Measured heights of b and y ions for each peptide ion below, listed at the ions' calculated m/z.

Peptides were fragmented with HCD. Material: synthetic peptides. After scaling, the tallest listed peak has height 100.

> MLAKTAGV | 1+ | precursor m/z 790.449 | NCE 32
245.132 81 b2
316.169 51 b3
347.193 13 y4
444.264 41 b4
475.287 64 y5
545.312 100 b5
546.325 42 y6
616.349 54 b6
673.370 29 b7

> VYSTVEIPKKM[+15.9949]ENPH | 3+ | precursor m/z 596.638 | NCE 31
156.077 45 y1
253.130 43 y2
263.139 37 b2
350.171 5 b3
367.172 4 y3
450.224 2 y7^2
451.219 1 b4
496.215 2 y4
498.750 35 y8^2
555.292 16 y9^2
619.814 17 y10^2
643.250 3 y5
669.348 21 y11^2
711.371 3 b12^2
719.872 19 y12^2
763.388 100 y13^2
768.392 4 b13^2
771.345 4 y6
844.919 23 y14^2
899.440 2 y7
996.493 36 y8
1109.577 5 y9
1238.620 3 y10

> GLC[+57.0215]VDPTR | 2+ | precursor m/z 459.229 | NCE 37
171.113 8 b2
175.119 15 y1
276.167 2 y2
331.143 4 b3
373.219 100 y3
488.246 17 y4
587.315 13 y5
747.345 19 y6

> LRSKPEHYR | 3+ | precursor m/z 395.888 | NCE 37
175.119 100 y1
238.124 25 y3^2
270.192 23 b2
291.690 3 b5^2
338.182 63 y2
351.172 13 y5^2
357.224 12 b3
424.741 10 b7^2
475.241 73 y3
485.319 43 b4
604.284 39 y4
701.337 31 y5
711.415 5 b6

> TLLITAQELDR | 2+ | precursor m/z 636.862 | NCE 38
175.119 33 y1
215.139 100 b2
290.146 4 y2
328.223 28 b3
403.230 9 y3
532.273 8 y4
660.331 12 y5
731.368 28 y6
832.416 92 y7
945.500 53 y8
1058.584 38 y9